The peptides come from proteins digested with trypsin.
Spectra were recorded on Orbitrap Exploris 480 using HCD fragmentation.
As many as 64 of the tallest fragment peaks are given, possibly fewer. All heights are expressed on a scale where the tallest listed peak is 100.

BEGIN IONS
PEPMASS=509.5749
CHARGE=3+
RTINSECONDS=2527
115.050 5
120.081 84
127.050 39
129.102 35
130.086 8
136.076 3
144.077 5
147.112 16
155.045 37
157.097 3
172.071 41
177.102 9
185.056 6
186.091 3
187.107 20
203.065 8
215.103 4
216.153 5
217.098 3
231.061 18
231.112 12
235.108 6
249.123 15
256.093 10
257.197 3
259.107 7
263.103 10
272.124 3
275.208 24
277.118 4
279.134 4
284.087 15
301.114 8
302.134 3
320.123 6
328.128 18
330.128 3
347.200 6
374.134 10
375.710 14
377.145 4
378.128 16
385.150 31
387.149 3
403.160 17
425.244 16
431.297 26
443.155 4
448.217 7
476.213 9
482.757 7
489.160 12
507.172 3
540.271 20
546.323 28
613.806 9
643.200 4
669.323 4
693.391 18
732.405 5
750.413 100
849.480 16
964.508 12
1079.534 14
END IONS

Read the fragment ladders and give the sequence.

The precursor appears at m/z 509.5749 with charge 3+; its neutral mass is 1525.703 Da.

y ladder, starting at 19.018 for water plus a proton, read from the C-terminus:
y1 147.112: +128.094 = K
y2 275.208: +128.096 = K
y(n) 431.297: +156.089 = a gap, perhaps R, or G + V
y(n) 546.323: +115.026 = D
y(n) 693.391: +147.068 = F
y(n) 750.413: +57.022 = G
y(n) 849.480: +99.067 = V
y(n) 964.508: +115.028 = D
y(n) 1079.534: +115.026 = D
From the last y ion to the intact peptide (MH+): 447.18 = a stretch of undetermined residues

Starting from a proton (1.007), the b series reads from the N-terminus:
b2 172.071: +171.064 = a gap, perhaps G + N
b3 301.114: +129.043 = E

From b 301.114, y 1079.534 and the neutral mass: 147.07 = F

What the steps support is (171.064 Da)EFDDVGFD(156.089 Da)KK; they leave the rest open.

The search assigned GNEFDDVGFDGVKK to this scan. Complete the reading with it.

171.064 = GN (calculated 171.064)
156.089 = GV (calculated 156.090)
Calculated mass 1525.705 Da; observed 1525.703 Da.

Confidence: confident, 99%
Matched peaks:
- 147.11: y1 +K
- 275.21: y2 +K
- 431.30: y4 +GV
- 216.15: y4^2
- 546.32: y5 +D
- 693.39: y6 +F
- 347.20: y6^2
- 750.41: y7 +G
- 375.71: y7^2
- 849.48: y8 +V
- 425.24: y8^2
- 964.51: y9 +D
- 482.76: y9^2
- 1079.53: y10 +D
- 540.27: y10^2
- 613.81: y11^2 +F
- 172.07: b2 +GN
- 301.11: b3 +E
- 129.10: y1-H2O
- 130.09: y1-NH3
- 257.20: y2-H2O
- 732.41: y7-H2O
- 669.32: y12-H2O^2
- 155.05: b2-NH3
- 284.09: b3-NH3
- 144.08: a2
- 157.10: internal VG
- 187.11: internal DV-CO
- 203.07: internal DD-CO
- 215.10: internal DV
- 231.06: internal DD
- 235.11: internal FD-CO
- 249.12: internal EF-CO
- 259.11: internal EF-H2O
- 263.10: internal FD
- 272.12: internal DVG
- 277.12: internal EF
- 320.12: internal GFD
- 330.13: internal DDV
- 377.15: internal GFDG
- 378.13: internal FDD
- 387.15: internal DDVG
- 507.17: internal EFDD
- 120.08: immonium F